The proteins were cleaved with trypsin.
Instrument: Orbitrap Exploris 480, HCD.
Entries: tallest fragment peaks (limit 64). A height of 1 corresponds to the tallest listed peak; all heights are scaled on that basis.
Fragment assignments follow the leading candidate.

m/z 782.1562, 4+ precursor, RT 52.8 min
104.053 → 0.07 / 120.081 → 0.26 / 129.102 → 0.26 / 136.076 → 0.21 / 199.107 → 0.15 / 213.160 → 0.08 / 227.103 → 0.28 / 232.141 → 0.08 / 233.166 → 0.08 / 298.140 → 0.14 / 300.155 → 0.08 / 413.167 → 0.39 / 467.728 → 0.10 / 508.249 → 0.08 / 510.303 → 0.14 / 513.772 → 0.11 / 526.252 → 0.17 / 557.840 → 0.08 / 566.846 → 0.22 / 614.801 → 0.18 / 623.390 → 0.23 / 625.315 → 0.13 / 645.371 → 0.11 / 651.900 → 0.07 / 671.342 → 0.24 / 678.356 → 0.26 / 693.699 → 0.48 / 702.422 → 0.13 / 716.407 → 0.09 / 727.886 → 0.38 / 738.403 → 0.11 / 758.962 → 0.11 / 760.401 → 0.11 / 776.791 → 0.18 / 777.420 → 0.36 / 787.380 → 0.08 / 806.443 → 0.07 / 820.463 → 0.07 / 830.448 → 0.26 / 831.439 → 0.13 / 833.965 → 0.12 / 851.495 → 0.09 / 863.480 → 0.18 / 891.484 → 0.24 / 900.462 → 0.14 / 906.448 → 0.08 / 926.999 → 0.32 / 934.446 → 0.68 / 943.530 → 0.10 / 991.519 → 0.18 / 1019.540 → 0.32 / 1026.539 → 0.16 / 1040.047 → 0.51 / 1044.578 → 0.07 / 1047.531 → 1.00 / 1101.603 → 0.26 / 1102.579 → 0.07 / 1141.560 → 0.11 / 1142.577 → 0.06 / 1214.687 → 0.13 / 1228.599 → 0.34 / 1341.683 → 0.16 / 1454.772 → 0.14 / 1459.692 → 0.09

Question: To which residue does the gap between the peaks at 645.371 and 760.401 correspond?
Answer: Subtraction gives 115.030, which matches the residue mass of aspartate (D) (115.027).

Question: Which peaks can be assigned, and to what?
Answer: 1047.531 [b9], 934.446 [b8], 1040.047 [y19 2+], 693.699 [y19 3+], 413.167 [PEAD internal], 727.886 [y13 2+], 777.420 [y14 2+], 1228.599 [y11], 926.999 [y17 2+], 1019.540 [a9], 227.103 [PE internal], 120.081 [F immonium], 678.356 [y6], 671.342 [y12 2+], 891.484 [y16 2+], 136.076 [Y immonium], 614.801 [y11 2+], 863.480 [y8], 991.519 [y18 2+], 526.252 [PEADL internal], 1026.539 [y9], 1341.683 [y12], 199.107 [PE-CO internal], 1454.772 [y13], 298.140 [PEA internal], 831.439 [b7], 833.965 [y15 2+], 1141.560 [y10], 645.371 [b5], 760.401 [b6], 513.772 [y9 2+], 467.728 [b8 2+], 1459.692 [b13], 906.448 [a8], 232.141 [y2], 508.249 [y4], 213.160 [LV internal], 233.166 [a2], 300.155 [ADL internal], 806.443 [y7]

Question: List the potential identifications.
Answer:
- FLERVDACLPEADLVLLSDYGKGLFEGR: 99%

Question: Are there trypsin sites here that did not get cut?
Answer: 2 missed: after R4 and K22.